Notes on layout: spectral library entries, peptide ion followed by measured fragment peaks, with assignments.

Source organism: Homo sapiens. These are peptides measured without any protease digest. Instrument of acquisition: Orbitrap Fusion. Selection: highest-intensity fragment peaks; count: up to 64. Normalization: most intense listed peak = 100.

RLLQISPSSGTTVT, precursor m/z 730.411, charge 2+
98.124(1) 110.071(2) 129.102(1) 129.553(1) 173.128(1)
173.482(7) 185.092(2) 193.550(1) 200.103(2) 201.088(2)
216.098(2) 218.114(2) 219.134(2)[y2] 223.156(3) 251.151(3)
288.119(2) 294.643(2) 305.146(3) 371.201(2) 380.210(2)
414.719(3) 430.231(1) 469.741(2) 511.334(2)[b4] 527.263(2)
581.612(1) 596.428(3)[a5] 603.339(3) 610.301(5) 624.424(5)[b5]
628.312(5) 675.933(1) 683.456(1)[a6] 693.445(4)[b6-H2O] 704.584(1)
711.454(11)[b6] 723.386(4) 727.169(1) 741.396(10) 744.364(2)
749.372(2)[y8] 777.385(2) 802.370(2) 810.416(3) 828.431(3)
836.408(2)[y9] 846.663(2) 894.394(2) 895.537(3)[b8] 982.568(2)[b9]
1039.600(4)[b10] 1045.536(29) 1112.651(3)[a11] 1122.641(3)[b11-H2O] 1140.648(3)[b11]
1223.684(20)[b12-H2O] 1241.697(8)[b12] 1322.750(28)[b13-H2O] 1340.761(15)[b13] 1441.808(7)
1459.817(100)[p]
Conf.: 99%

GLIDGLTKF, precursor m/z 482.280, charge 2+
84.044(2) 84.081(11)[imm. K-NH3] 86.096(100)[imm. L/I] 120.081(10)[imm. F] 129.102(39)
132.102(1) 143.118(54)[a2] 147.113(1) 155.118(1) 166.086(27)[y1]
171.113(25)[b2] 173.056(1)[internal-DG] 173.129(1) 173.486(2) 183.113(2)
199.181(1) 201.123(3)[internal-ID-CO] 212.139(4)[internal-TK-H2O] 215.139(2)[internal-LT] 229.119(6)[internal-ID]
230.150(23)[internal-TK] 239.176(2) 240.135(2) 258.145(1) 272.161(1)[internal-GLT]
277.155(2)[y2-NH3] 284.197(9)[b3] 286.140(8)[internal-IDG] 294.182(17)[y2] 325.223(1)
343.162(2) 353.218(2) 369.178(4) 371.229(2)[a4] 382.243(2)
387.188(7)[internal-DGLT] 390.734(2)[b8-H2O^2] 395.229(13)[y3] 399.225(6)[b4] 438.234(1)[b5-H2O]
456.246(3)[b5] 458.934(1) 497.273(2) 500.272(1) 508.313(3)[y4]
515.283(3) 557.294(2) 560.073(2) 565.336(28)[y5] 569.330(9)[b6]
628.369(6) 642.385(1)[a7] 652.368(3)[b7-H2O] 662.352(4)[y6-H2O] 670.378(15)[b7]
680.362(73)[y6] 775.438(5)[y7-H2O] 780.464(1)[b8-H2O] 793.446(95)[y7] 798.472(58)[b8]
945.540(6) 963.548(45)[p]
Conf.: 99%

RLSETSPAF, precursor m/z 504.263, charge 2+
84.081(5) 86.097(13)[imm. L/I] 110.071(2) 118.086(2) 120.081(44)[imm. F]
129.102(7) 141.103(6)[internal-PA-CO] 143.118(1) 147.077(2) 157.109(1)
166.086(33)[y1] 169.097(9)[internal-PA] 173.129(2) 173.479(3) 175.072(1)
185.092(2)[internal-SP] 186.124(3) 225.171(3) 233.165(13) 237.124(2)[y2]
261.160(8) 299.063(2) 302.172(7) 319.667(3) 328.673(3)[b6-H2O^2]
334.177(29)[y3] 390.204(2) 402.204(2) 412.718(2)[b8-H2O^2] 421.209(2)[y4]
458.272(2)[a4] 481.258(2) 485.237(1) 486.266(8)[b4] 532.308(2)
550.739(1) 559.321(2)[a5] 569.305(5)[b5-H2O] 587.315(9)[b5] 599.118(2)
602.325(2) 611.310(2) 619.340(7) 628.340(3) 629.327(6)
630.322(3) 638.326(2) 644.335(1) 646.352(20)[a6] 656.337(31)[b6-H2O]
674.347(82)[b6] 706.352(11) 730.373(5) 748.385(20) 753.389(8)[b7-H2O]
771.400(11)[b7] 807.404(3) 814.365(1) 814.441(29)[a8] 833.453(1)
842.436(100)[b8] 861.467(2) 877.447(2) 989.508(17)
Conf.: 99%

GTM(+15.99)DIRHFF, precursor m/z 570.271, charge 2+
84.045(2) 84.081(4) 86.060(1) 86.097(9)[imm. L/I] 101.071(1)
110.072(3)[imm. H] 113.072(2) 120.082(9)[imm. F] 129.103(3) 131.082(2)[a2]
173.130(3) 173.479(2) 173.488(1) 199.182(2) 201.125(2)
313.157(2)[y2] 398.206(1) 487.732(2)[b8^2] 496.739(1) 538.778(2)
561.267(1)[p-H2O^2] 565.821(2) 566.060(1) 606.322(1)[y4] 626.331(2)[b6-CH4SO]
689.842(1) 690.329(1)[b6] 698.325(2) 719.407(5)[y5] 750.381(2)
763.385(1) 782.649(1) 811.408(2) 827.388(4)[b7] 834.433(3)[y6]
864.467(2) 907.425(1) 912.415(4) 917.469(2)[y7-CH4SO] 946.502(3)
1075.546(5) 1139.545(100)[p]
Conf.: 99%